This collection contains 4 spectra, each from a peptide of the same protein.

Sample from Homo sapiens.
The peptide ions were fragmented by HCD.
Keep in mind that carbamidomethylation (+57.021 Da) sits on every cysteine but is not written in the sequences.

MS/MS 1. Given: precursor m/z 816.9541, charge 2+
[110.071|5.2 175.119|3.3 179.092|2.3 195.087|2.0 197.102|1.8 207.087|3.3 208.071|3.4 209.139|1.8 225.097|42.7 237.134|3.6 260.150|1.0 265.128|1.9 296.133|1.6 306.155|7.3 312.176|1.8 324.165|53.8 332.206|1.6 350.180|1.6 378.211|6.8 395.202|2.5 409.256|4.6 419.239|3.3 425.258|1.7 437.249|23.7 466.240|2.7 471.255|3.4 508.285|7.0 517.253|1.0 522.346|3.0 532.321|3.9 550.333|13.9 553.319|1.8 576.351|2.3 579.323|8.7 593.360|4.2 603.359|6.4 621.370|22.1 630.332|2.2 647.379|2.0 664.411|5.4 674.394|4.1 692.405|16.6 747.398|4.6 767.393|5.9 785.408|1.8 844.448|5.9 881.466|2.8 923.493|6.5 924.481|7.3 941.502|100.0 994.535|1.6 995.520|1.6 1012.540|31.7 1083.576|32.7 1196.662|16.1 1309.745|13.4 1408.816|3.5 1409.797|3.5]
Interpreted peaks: y(1) +R (175.12), y(2) +H (312.18), y(3) +L (425.26), y(4) +Q (553.32), y(6) +GH (747.40), y(7) +P (844.45), y(8) +P (941.50), y(8)²⁺ (471.26), y(9) +A (1012.54), y(10) +A (1083.58), y(11) +L (1196.66), y(12) +L (1309.75), y(13) +V (1408.82), b(2) +SH (225.10), b(3) +V (324.17), b(4) +L (437.25), b(5) +L (550.33), b(6) +A (621.37), b(7) +A (692.41), y(8)-NH3 (924.48), y(9)-NH3 (995.52), b(2)-H2O (207.09), b(3)-H2O (306.16), b(4)-H2O (419.24), b(5)-H2O (532.32), b(6)-H2O (603.36), b(7)-H2O (674.39), a(2) (197.10), a(4) (409.26), a(7) (664.41), int. GH (195.09), int. HV-CO (209.14), int. HV (237.13), int. PPGHQ (517.25), int. PPGHQL (630.33), imm(H) (110.07)
Peptide call: SHVLLAAPPGHQLHR
Estimated confidence: 0.99

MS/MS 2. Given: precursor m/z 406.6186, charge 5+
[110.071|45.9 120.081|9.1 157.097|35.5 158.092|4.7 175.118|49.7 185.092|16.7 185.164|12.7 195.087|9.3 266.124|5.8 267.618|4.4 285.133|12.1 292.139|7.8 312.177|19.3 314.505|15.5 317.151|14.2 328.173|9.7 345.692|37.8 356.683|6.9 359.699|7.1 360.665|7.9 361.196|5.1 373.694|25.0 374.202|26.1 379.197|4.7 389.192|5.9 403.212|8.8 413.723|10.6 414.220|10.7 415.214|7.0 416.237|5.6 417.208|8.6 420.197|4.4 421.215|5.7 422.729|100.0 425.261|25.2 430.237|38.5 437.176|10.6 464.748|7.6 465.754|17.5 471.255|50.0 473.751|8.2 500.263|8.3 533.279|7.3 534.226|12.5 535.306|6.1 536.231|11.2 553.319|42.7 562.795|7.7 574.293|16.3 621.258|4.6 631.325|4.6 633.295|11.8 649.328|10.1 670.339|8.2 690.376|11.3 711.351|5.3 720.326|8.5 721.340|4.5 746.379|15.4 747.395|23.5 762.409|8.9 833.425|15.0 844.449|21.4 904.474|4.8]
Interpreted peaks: y(1) +R (175.12), y(2) +H (312.18), y(3) +L (425.26), y(4) +Q (553.32), y(5) +H (690.38), y(5)²⁺ (345.69), y(6) +G (747.40), y(6)²⁺ (374.20), y(7) +P (844.45), y(7)²⁺ (422.73), y(8)²⁺ +P (471.26), y(8)³⁺ (314.51), b(2) +SP (185.09), b(6) (621.26), b(7) +V (720.33), b(7)²⁺ (360.67), b(8)²⁺ +L (417.21), b(9)²⁺ +L (473.75), y(1)-NH3 (158.09), y(4)-H2O (535.31), y(7)-NH3²⁺ (414.22), b(9)-H2O²⁺ (464.75), b(10)-H2O²⁺ (500.26), a(2) (157.10), precursor-NH3⁵⁺ (403.21), int. GH (195.09), int. HQ (266.12), int. PGH (292.14), int. PPGH (389.19), int. PGHQ (420.20), int. PDSH (437.18), int. PGHQL (533.28), int. PPDSH (534.23), int. PPDSHV (633.30), int. PDSHVL (649.33), int. PGHQLH (670.34), imm(H) (110.07)
Peptide call: SPPDSHVLLAAPPGHQLHR
Estimated confidence: 0.99

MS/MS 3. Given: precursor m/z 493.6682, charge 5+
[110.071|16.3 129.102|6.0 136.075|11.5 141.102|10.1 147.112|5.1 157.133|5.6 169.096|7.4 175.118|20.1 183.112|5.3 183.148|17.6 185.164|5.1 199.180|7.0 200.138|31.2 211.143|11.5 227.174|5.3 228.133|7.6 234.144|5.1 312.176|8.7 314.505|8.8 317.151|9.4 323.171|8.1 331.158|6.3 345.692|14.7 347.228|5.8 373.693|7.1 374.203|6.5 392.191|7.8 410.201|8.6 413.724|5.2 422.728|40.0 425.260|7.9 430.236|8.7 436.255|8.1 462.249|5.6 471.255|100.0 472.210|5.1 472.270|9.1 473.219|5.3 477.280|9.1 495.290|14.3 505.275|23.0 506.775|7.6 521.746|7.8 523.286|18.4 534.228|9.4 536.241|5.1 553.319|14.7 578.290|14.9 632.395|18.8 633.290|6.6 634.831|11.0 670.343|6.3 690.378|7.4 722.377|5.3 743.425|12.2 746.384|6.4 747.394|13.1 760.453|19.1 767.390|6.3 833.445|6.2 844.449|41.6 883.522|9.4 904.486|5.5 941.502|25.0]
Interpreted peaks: y(1) +R (175.12), y(2) +H (312.18), y(3) +L (425.26), y(4) +Q (553.32), y(5) +H (690.38), y(5)²⁺ (345.69), y(6) +G (747.39), y(6)²⁺ (374.20), y(7) +P (844.45), y(7)²⁺ (422.73), y(8) +P (941.50), y(8)²⁺ (471.26), y(8)³⁺ (314.51), y(9)²⁺ +A (506.78), b(2) +LP (211.14), b(5) +PAG (436.26), b(6) +S (523.29), b(12)²⁺ (578.29), b(13)²⁺ +L (634.83), b(6)-H2O (505.28), a(2) (183.15), a(6) (495.29), int. PA-CO (141.10), int. PA (169.10), int. LL-CO (199.18), int. LL (227.17), int. PPAG (323.17), int. PPAGS (410.20), int. PPDSH (534.23), int. PDSHV (536.24), int. PGHQLH (670.34), imm(H) (110.07)
Peptide call: LPPAGSPPDSHVLLAAPPGHQLHR
Estimated confidence: 0.99

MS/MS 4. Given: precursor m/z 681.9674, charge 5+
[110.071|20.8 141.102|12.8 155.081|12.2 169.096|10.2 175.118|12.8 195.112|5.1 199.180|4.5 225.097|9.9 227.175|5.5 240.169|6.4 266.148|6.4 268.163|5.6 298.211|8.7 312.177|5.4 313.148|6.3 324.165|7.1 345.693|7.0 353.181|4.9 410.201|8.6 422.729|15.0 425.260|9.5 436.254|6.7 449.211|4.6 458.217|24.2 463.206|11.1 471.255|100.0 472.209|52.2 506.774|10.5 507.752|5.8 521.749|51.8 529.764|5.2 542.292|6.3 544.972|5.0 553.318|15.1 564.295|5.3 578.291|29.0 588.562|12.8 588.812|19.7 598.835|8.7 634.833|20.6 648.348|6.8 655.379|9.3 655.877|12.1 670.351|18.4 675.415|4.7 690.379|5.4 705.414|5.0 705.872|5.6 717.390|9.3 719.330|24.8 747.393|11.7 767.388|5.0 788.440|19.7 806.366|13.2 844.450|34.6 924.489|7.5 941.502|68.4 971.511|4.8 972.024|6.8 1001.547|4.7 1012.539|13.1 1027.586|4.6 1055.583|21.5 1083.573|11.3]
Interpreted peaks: y(1) +R (175.12), y(2) +H (312.18), y(3) +L (425.26), y(4) +Q (553.32), y(5) +H (690.38), y(5)²⁺ (345.69), y(6) +G (747.39), y(7) +P (844.45), y(7)²⁺ (422.73), y(8) +P (941.50), y(8)²⁺ (471.26), y(9) +A (1012.54), y(9)²⁺ (506.77), y(10) +A (1083.57), y(10)²⁺ (542.29), y(11)²⁺ +L (598.84), y(12)²⁺ +L (655.38), y(15)³⁺ +SHV (544.97), y(18)²⁺ +PPD (971.51), y(33)⁵⁺ (648.35), b(2) +AP (169.10), b(3) +P (266.15), b(4) +S (353.18), b(8) (717.39), b(12) (1055.58), b(11)-H2O (924.49), a(2) (141.10), a(12) (1027.59), int. PG (155.08), int. PP (195.11), int. LL-CO (199.18), int. SH (225.10), int. LL (227.18), int. PLG (268.16), int. LLA (298.21), int. PAGS (313.15), int. SHV (324.17), int. PPAGS (410.20), int. PPLGA (436.25), imm(H) (110.07), y(12)²⁺ M+1 (655.88)
Peptide call: APPSPPLGAPGLPPAGSPPDSHVLLAAPPGHQLHR
Estimated confidence: 0.99

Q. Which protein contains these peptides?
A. Alpha-2-HS-glycoprotein (AHSG, P02765).

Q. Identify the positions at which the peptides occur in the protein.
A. APPSPPLGAPGLPPAGSPPDSHVLLAAPPGHQLHR (277-311), LPPAGSPPDSHVLLAAPPGHQLHR (288-311), SPPDSHVLLAAPPGHQLHR (293-311), SHVLLAAPPGHQLHR (297-311).

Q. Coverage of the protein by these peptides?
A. Residues covered: 35; residues in the protein: 367; coverage: 10%.